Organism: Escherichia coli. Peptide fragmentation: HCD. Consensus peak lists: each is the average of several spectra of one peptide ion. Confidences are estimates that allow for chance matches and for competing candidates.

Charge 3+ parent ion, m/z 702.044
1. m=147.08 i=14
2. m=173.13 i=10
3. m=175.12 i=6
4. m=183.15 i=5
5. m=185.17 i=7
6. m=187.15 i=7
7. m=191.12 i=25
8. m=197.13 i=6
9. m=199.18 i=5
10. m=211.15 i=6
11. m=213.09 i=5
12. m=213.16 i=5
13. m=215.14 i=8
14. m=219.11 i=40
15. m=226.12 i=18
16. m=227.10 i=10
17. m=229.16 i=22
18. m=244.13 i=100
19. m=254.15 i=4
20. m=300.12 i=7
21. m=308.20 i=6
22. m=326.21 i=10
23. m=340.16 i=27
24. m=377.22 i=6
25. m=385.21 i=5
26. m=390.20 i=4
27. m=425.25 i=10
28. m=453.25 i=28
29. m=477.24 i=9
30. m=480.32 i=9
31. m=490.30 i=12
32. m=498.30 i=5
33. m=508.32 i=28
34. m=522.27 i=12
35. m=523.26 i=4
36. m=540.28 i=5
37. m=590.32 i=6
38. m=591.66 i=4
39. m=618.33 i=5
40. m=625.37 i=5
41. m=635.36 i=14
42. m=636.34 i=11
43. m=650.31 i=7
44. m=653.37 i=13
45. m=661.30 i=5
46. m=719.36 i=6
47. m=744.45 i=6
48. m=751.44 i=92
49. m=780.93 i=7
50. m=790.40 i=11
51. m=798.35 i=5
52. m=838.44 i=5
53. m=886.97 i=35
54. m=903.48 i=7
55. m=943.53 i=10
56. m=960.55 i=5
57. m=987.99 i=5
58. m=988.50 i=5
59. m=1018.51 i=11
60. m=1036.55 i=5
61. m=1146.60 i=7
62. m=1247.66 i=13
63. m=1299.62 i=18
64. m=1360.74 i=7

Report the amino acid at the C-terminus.
Lysine [K].

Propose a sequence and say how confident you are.
FALPDSILTKDIAELSGGEK (confidence 0.99)

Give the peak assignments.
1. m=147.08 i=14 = ?
2. m=173.13 i=10 = ?
3. m=175.12 i=6 = ?
4. m=183.15 i=5 = ?
5. m=185.17 i=7 = ?
6. m=187.15 i=7 = ?
7. m=191.12 i=25 = a2
8. m=197.13 i=6 = ?
9. m=199.18 i=5 = ?
10. m=211.15 i=6 = ?
11. m=213.09 i=5 = ?
12. m=213.16 i=5 = ?
13. m=215.14 i=8 = ?
14. m=219.11 i=40 = b2
15. m=226.12 i=18 = ?
16. m=227.10 i=10 = ?
17. m=229.16 i=22 = ?
18. m=244.13 i=100 = ?
19. m=254.15 i=4 = ?
20. m=300.12 i=7 = int(PDS)
21. m=308.20 i=6 = ?
22. m=326.21 i=10 = ?
23. m=340.16 i=27 = ?
24. m=377.22 i=6 = ?
25. m=385.21 i=5 = ?
26. m=390.20 i=4 = y4
27. m=425.25 i=10 = ?
28. m=453.25 i=28 = ?
29. m=477.24 i=9 = y5
30. m=480.32 i=9 = ?
31. m=490.30 i=12 = ?
32. m=498.30 i=5 = ?
33. m=508.32 i=28 = ?
34. m=522.27 i=12 = ?
35. m=523.26 i=4 = ?
36. m=540.28 i=5 = ?
37. m=590.32 i=6 = y6
38. m=591.66 i=4 = y17^3+
39. m=618.33 i=5 = ?
40. m=625.37 i=5 = ?
41. m=635.36 i=14 = ?
42. m=636.34 i=11 = ?
43. m=650.31 i=7 = ?
44. m=653.37 i=13 = ?
45. m=661.30 i=5 = ?
46. m=719.36 i=6 = y7
47. m=744.45 i=6 = ?
48. m=751.44 i=92 = ?
49. m=780.93 i=7 = y15^2+
50. m=790.40 i=11 = y8
51. m=798.35 i=5 = ?
52. m=838.44 i=5 = y16^2+
53. m=886.97 i=35 = y17^2+
54. m=903.48 i=7 = y9
55. m=943.53 i=10 = y18^2+
56. m=960.55 i=5 = ?
57. m=987.99 i=5 = ?
58. m=988.50 i=5 = ?
59. m=1018.51 i=11 = y10
60. m=1036.55 i=5 = ?
61. m=1146.60 i=7 = y11
62. m=1247.66 i=13 = y12
63. m=1299.62 i=18 = ?
64. m=1360.74 i=7 = y13